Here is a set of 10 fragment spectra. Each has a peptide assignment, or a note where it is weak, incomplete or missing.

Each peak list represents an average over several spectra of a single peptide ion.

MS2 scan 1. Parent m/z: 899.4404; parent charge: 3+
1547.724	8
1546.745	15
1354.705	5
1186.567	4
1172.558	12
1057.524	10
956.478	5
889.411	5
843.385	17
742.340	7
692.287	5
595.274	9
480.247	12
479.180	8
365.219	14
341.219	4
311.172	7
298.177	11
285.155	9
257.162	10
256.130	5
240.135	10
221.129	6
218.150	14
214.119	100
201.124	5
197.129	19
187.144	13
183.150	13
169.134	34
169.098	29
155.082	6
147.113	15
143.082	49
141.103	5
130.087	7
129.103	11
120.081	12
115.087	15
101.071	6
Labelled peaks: 214.119: b3; 143.082: b2; 169.134: int PV-CO; 169.098: int AP; 197.129: int PV; 843.385: y7; 147.113: y1; 115.087: a2; 218.150: y2; 365.219: y3; 480.247: y4; 120.081: imm. F; 1172.558: b13; 298.177: int PVT; 129.103: y1-H2O; 240.135: int AAP; 1057.524: y9; 257.162: a4; 285.155: b4; 595.274: y5; 479.180: int TFDD; 311.172: int AAAP; 742.340: y6; 130.087: y1-NH3; 101.071: imm. Q; 155.082: int GP; 956.478: y8; 141.103: int AP-CO; 256.130: int TGP; 201.124: y2-NH3; 1186.567: y10
Assignment: AAAAPVTGPLADDPIQETITFDDFAK with a sodium ion in place of a proton (+21.982 Da); the site is not settled
Probability correct: 99%

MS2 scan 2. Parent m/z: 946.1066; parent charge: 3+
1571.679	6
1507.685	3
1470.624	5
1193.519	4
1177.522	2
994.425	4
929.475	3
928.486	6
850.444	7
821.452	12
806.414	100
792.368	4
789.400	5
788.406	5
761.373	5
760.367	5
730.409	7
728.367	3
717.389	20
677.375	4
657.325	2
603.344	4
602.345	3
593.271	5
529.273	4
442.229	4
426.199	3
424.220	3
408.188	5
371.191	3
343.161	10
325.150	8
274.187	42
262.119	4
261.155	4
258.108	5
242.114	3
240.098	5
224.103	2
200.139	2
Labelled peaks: 1571.679: y15; 593.271: y5; 1470.624: y14; 408.188: y3; 994.425: y9; 529.273: y5-CH4SO; 261.155: y2; 1193.519: y11; 792.368: y7; 1507.685: y15-CH4SO; 728.367: y7-CH4SO; 657.325: y6-CH4SO
Assignment: AFTAGTSVAATSTVTGGYAQSDAQGQM[Oxidation]NK
Probability correct: 90%

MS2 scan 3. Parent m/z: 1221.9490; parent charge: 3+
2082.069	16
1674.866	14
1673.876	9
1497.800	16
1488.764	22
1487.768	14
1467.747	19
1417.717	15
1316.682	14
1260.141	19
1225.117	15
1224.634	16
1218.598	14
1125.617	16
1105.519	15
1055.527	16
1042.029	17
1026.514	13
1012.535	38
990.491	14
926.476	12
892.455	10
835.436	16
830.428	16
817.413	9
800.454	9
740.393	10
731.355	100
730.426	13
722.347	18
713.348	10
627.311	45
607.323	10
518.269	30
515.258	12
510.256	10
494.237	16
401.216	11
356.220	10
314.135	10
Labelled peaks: 731.355: y7; 1467.747: b16; 1260.141: b27^2; 722.347: b7; 835.436: b8; 1224.634: b26^2; 494.237: b5; 830.428: y8; 1225.117: b26^2 iso1; 1417.717: b30^2; 1316.682: b28^2; 1026.514: b22^2; 926.476: b20^2; 713.348: y7-H2O; 314.135: int PES; 607.323: b6; 892.455: b9; 817.413: b8-H2O
Assignment: AADHVIDIGPGAGVHGGEVVAEGPLEAIMAVPESLTGQ
Probability correct: 90%

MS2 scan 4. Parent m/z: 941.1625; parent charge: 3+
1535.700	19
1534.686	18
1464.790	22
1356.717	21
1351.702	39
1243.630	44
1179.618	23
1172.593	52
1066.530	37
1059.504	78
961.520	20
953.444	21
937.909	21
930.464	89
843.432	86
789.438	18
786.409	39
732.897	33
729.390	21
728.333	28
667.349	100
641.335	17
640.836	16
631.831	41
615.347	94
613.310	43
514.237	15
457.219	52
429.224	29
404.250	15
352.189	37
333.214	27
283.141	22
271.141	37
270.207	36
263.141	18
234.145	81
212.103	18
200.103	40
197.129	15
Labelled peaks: 615.347: y6; 930.464: y10; 843.432: y9; 234.145: y2; 1059.504: y11; 457.219: b5; 1172.593: y12; 1243.630: y13; 613.310: b7; 200.103: b3; 786.409: y8; 271.141: b4; 429.224: a5; 728.333: b8; 333.214: y3; 283.141: int PNA; 1356.717: y14; 729.390: y7; 212.103: int NP; 514.237: b6; 404.250: y4
Assignment: AGAAWGVDPQ[Deamidated]LITAIIAIESGGNPNAVSK
Probability correct: 99%

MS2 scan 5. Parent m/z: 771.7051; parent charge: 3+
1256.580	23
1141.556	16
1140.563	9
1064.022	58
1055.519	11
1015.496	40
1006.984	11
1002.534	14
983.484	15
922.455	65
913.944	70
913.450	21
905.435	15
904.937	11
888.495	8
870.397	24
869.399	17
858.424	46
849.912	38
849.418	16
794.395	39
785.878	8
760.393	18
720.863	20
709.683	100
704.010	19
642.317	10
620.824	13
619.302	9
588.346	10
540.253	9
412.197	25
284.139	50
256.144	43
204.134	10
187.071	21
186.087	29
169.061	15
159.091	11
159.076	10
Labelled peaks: 709.683: y18^3; 913.944: y16-NH3^2; 922.455: y16^2; 1064.022: y18^2; 284.139: int PW; 858.424: y15^2; 256.144: int PW-CO; 1015.496: y17^2; 794.395: y14^2; 849.912: y15-NH3^2; 412.197: int PWQ; 913.450: y16-H2O^2; 187.071: b2; 720.863: y13^2; 760.393: y7; 849.418: y15-H2O^2; 169.061: b2-H2O; 1002.534: y9; 620.824: y11^2; 159.091: imm. W; 1006.984: y17-NH3^2; 588.346: y5; 204.134: y2; 159.076: a2; 540.253: int PWQQ; 888.495: y8; 785.878: y14-NH3^2
Assignment: AN[Deamidated]PWQQFAETHNKGDRVEGK
Probability correct: 99%

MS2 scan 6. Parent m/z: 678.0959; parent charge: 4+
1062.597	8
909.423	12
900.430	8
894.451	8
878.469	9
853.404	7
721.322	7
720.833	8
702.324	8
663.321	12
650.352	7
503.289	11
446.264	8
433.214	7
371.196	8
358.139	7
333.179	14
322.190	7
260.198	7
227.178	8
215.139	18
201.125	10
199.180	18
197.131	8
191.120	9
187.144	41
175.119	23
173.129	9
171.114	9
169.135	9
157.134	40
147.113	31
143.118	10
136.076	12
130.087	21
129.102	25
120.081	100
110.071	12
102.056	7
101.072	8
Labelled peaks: 120.081: imm. F; 187.144: int TL-CO; 157.134: a2; 147.113: y1; 129.102: y1-H2O; 130.087: y1-NH3; 215.139: int TL; 333.179: y3; 503.289: y5; 143.118: int GI-CO; 201.125: int SI; 173.129: int SI-CO; 878.469: y8; 171.114: int GI; 371.196: b4; 446.264: y4; 197.131: int TL-H2O; 1062.597: y10; 102.056: imm. E; 433.214: int DLFG; 650.352: y6
Assignment: AIADSEAFSIAGGGDTLAAIDLFGIADK
Probability correct: 90%

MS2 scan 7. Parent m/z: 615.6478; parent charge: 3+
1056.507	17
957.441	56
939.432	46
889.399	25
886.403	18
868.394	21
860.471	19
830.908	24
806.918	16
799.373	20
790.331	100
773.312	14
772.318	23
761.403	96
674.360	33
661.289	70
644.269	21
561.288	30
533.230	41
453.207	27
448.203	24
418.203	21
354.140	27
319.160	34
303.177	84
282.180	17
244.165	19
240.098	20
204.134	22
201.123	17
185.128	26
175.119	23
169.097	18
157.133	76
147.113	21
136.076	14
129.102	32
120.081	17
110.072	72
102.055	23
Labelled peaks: 157.133: a2; 110.072: imm. H; 674.360: y5; 129.102: y1-H2O; 185.128: b2; 830.908: y15^2; 102.055: imm. E; 147.113: y1; 136.076: imm. Y
Assignment: AIAELHGGSATYHYLNK
Probability correct: 60%
Alternatives: none of these (40%)

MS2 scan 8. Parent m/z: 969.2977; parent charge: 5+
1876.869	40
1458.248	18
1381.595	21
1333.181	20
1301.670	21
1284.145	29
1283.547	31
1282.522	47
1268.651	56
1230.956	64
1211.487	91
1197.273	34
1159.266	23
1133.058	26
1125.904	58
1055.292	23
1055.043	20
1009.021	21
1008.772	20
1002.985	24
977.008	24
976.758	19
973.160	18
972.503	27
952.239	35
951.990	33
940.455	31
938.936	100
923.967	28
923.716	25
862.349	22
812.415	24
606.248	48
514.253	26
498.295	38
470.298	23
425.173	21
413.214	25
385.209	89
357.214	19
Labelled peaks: 938.936: y17^2; 1211.487: y10; 385.209: b4; 1230.956: y34^3; 1268.651: y35^3; 606.248: y10^2; 1282.522: y11; 1876.869: y17; 498.295: b5; 1197.273: y33^3; 1283.547: y11 iso1; 972.503: y26^3; 1133.058: y20^2; 1002.985: y18^2; 812.415: b9; 1159.266: y32^3; 470.298: a5; 862.349: y7; 1381.595: y12; 1301.670: y36^3; 1333.181: y24^2; 357.214: a4; 1458.248: y26^2
Assignment: ALAELEGGAGAVLTNTGMSAIHLVTTVFLKPGDLLVAPHDC[Carbamidomethyl]YGGSYR
Probability correct: 90%

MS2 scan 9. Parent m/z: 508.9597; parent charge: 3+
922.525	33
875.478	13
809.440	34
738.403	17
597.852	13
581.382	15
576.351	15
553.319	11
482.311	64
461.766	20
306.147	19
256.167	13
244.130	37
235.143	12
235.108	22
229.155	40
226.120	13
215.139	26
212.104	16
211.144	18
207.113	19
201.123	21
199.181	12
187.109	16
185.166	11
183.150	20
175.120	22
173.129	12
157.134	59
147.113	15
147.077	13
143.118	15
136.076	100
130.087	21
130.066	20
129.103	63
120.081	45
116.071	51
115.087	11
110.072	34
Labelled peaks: 136.076: imm. Y; 157.134: a2; 110.072: imm. H; 809.440: y7; 922.525: y8; 175.120: y1; 461.766: y8^2; 306.147: int YAA; 738.403: y6; 256.167: int AAI; 553.319: y4
Assignment: ALYAAILANAHLQR
Probability correct: 90%

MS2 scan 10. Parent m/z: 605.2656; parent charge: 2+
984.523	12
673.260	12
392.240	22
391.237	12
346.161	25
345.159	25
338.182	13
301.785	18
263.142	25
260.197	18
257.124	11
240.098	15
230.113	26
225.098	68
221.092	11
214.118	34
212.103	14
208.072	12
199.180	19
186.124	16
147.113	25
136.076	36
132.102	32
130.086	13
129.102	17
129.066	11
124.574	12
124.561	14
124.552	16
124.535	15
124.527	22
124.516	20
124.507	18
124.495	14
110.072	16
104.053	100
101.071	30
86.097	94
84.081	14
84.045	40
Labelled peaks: 104.053: imm. M; 86.097: imm. L/I; 84.045: imm. E-H2O; 132.102: y1; 101.071: a2; 230.113: b3; 263.142: y2; 212.103: b3-H2O; 673.260: b8-H2O; 129.066: b2
Assignment: AGTMSGGEQQML
Probability correct: 90%

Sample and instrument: organism=Escherichia coli. The fragmentation method was HCD.